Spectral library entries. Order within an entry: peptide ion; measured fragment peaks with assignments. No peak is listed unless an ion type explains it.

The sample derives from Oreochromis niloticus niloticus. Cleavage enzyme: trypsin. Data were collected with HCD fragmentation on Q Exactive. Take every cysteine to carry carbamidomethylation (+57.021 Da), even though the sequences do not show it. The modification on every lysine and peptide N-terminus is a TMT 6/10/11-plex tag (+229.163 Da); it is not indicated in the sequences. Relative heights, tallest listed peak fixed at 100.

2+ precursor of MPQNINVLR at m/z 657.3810
101.071 3 Q immonium
112.087 3 R-NH3 immonium
158.092 5 y1-NH3
175.119 27 y1
230.170 100 whole tag
271.176 3 y2-NH3
288.203 3 y2
333.215 17 a1
340.161 5 int(PQN)
361.210 22 b1
453.245 3 int(PQNI)
586.321 3 b3
700.365 8 b4
728.442 3 y6
813.448 3 b5
927.490 5 b6
953.551 27 y8
1122.614 3 b8-NH3
Confidence in the match: secure

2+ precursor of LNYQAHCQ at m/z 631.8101
101.071 5 Q immonium
110.071 100 H immonium
133.043 10 C(cam) immonium
136.076 9 Y immonium
147.076 5 y1
181.108 6 int(AH-CO)
209.103 5 int(AH)
230.170 34 whole tag
270.102 2 int(HC-CO)
289.096 9 y2-H2O
290.080 7 y2-NH3
298.096 7 int(HC)
307.107 16 y2
315.259 6 a1
343.254 9 b1
429.302 2 a2
444.166 7 y3
457.297 17 b2
478.761 4 b6^2+
592.366 7 a3
620.360 13 b3
720.424 7 a4
748.419 31 b4
791.460 6 a5
802.427 2 b5-NH3
819.456 29 b5
928.514 2 a6
956.513 3 b6
Confidence in the match: secure

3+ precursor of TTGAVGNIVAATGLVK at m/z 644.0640
115.087 2 int(AA-CO)
143.082 3 int(AA)
143.118 5 int(AV-CO)
155.081 3 int(AT-H2O)
171.113 7 int(AV)
172.071 15 int(GN)
173.092 3 int(AT)
213.160 2 int(IV)
230.170 33 whole tag
242.149 3 int(VAA)
271.140 6 int(VGN)
272.160 3 int(TGL)
331.218 3 b1
376.275 70 y1
475.344 54 y2
489.287 5 b3
532.329 4 a4
560.324 39 b4
588.428 16 y3
659.392 27 b5
716.414 24 b6
746.497 21 y5
799.525 4 y6-H2O
802.462 6 a7
817.535 13 y6
830.457 100 b7
870.561 6 y7-H2O
888.571 15 y7
915.545 4 a8
943.540 28 b8
987.640 5 y8
1042.609 6 b9
1113.644 3 b10
Confidence in the match: secure

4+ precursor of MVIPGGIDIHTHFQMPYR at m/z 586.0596
110.071 52 H immonium
120.081 21 F immonium
136.076 9 Y immonium
155.081 14 int(PG)
158.092 3 y1-NH3
175.119 14 y1
201.123 5 int(ID-CO)
212.103 15 int(PGG)
228.134 5 int(GGI)
229.118 3 int(ID)
230.170 51 whole tag
239.113 12 int(HT)
251.150 7 int(IH)
286.139 5 int(GID)
325.187 3 int(IPGG)
333.215 13 a1
343.161 9 int(GGID)
361.210 61 b1
366.176 5 int(DIH)
418.208 7 y3-NH3
432.284 19 a2
435.234 13 y3
440.213 13 int(PGGID)
460.279 100 b2
545.368 6 a3
566.275 9 y4
573.363 40 b3
599.783 5 y9-H2O^2+
608.787 5 y9^2+
665.329 4 y10^2+
694.334 9 y5
784.460 6 b6
836.405 7 y14^2+
841.401 17 y6
884.933 4 y15^2+
978.460 19 y7
1079.506 17 y8
1216.566 11 y9
Confidence in the match: secure